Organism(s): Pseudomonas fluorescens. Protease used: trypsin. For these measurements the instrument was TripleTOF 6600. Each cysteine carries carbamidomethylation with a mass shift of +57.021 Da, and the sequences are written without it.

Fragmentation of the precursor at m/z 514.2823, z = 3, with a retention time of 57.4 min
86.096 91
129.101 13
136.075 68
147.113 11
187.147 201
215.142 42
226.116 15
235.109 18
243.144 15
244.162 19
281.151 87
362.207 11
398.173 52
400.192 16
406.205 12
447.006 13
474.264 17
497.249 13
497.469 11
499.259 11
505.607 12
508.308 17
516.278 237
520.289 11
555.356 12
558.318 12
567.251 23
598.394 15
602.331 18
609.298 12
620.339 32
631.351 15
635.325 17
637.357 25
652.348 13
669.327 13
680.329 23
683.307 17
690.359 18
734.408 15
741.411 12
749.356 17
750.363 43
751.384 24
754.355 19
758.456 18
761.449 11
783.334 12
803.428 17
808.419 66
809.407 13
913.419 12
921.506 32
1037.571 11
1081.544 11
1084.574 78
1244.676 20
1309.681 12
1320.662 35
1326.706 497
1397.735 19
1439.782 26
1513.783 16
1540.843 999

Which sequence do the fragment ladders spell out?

The precursor at m/z 514.2823, charge 3+, has a neutral mass of 1539.825 Da.

The y series is read from the C-terminus and starts from water plus a proton (19.018):
y1 147.113: +128.095 = K
y 508.308: +361.195 = a gap (residues unknown)
y 637.357: +129.049 = E
y 751.384: +114.027 = N
y 808.419: +57.035 = G
y 921.506: +113.087 = L/I
y 1084.574: +163.068 = Y
y 1326.706: +242.132 = tentatively E + L/I, or K + N, order unknown
y 1439.782: +113.076 = L/I
From: last y ion; to: whole peptide (MH+); difference: 101.05 = T

Stepping through the b ions from the N-terminus, beginning from a proton (1.007):
b2 215.142: +214.135 = tentatively L/I + T, order unknown
b 620.339: +405.197 = a gap (residues unknown)

From these steps alone: TL{242.132}YLGNE{361.195}K. Read L as L or I.

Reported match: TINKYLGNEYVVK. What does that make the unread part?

Gap 242.132 -> NK (242.138)
Gap 361.195 -> YVV (361.200)
The peptide's calculated mass is 1539.830 Da.

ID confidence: very strong
Fragment annotation:
imm. L/I	86.096
y1-H2O+	129.101
imm. Y	136.075
y1+	147.113
a2+	187.147
b2+	215.142
internal YVV	362.207
y4+	508.308
b5-H2O+	602.331
b5+	620.339
y5+	637.357
y6+	751.384
y7+	808.419
y8+	921.506
y9+	1084.574
y11-NH3+	1309.681
y11+	1326.706
y12+	1439.782
p+	1540.843